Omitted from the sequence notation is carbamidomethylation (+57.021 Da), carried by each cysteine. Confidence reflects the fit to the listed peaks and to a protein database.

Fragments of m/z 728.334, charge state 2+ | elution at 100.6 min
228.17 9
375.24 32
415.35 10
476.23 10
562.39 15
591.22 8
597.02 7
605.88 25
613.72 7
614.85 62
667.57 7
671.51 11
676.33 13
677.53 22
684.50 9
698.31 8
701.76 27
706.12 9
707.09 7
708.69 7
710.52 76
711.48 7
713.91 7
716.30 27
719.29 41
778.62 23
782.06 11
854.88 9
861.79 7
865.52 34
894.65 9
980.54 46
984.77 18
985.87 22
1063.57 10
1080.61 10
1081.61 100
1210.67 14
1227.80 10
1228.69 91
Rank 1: NLFTDSTDFTER(+10)
Est. probability: 0.99
Intensity explained: 63%
Cleavages seen: 9 of 11
Taxon: Staphylococcus aureus
Neutral mass: 1454.653 Da
Order not fixed by the main ion series: T10-R12
Labelled peaks:
b2: 228.17
b3: 375.24
y3: 415.35
b4: 476.23
y4: 562.39
y10-18^2+: 605.88
y10^2+: 614.85
y11^2+: 671.51
y5: 677.53
parent-18^2+: 719.29
y6: 778.62
y7: 865.52
y8: 980.54
y9-18: 1063.57
y9: 1081.61
y10-18: 1210.67
y10: 1228.69

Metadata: The sample analysed here came from Staphylococcus aureus subsp. aureus str. Newman. Proteolysis: trypsin. Tandem mass spectra were obtained by CID. Expect fragment mass errors of up to 0.5 m/z.